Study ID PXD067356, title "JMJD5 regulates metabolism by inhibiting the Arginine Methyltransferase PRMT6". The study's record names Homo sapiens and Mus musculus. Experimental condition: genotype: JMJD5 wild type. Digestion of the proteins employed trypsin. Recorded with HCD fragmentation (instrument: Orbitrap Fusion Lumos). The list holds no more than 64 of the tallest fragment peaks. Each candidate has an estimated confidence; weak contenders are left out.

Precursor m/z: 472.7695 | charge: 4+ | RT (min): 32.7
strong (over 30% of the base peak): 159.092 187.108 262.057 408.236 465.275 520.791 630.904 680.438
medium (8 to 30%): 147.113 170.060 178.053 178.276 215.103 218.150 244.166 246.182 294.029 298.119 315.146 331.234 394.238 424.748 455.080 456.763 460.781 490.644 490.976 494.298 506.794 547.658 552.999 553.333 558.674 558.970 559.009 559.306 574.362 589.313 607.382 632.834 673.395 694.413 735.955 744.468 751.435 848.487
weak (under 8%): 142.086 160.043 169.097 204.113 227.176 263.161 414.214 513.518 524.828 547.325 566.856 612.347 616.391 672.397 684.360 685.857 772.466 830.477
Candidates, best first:
1. QRQRVFPQPGSLYLAK (near certain)
Monoisotopic mass: 1887.0479 Da; Precursor mass error: +0.5 ppm; Bond coverage: 10 of 15; From protein: Breast cancer type 2 susceptibility protein (BRCA2, P51587); Position in protein: 2499-2514; Protein's organism: Homo sapiens; Residues whose order the peaks leave open: Q1-F6
Ions assigned: 147.113 -> y1 | 218.150 -> y2 | 331.234 -> y3 | 494.298 -> y4 | 607.382 -> y5 | 694.413 -> y6 | 751.435 -> y7 | 848.487 -> y8 | 424.748 -> y8++ | 408.236 -> b6++ | 456.763 -> b7++ | 520.791 -> b8++ | 830.477 -> y8-H2O | 589.313 -> b10-NH3++ | 632.834 -> b11-NH3++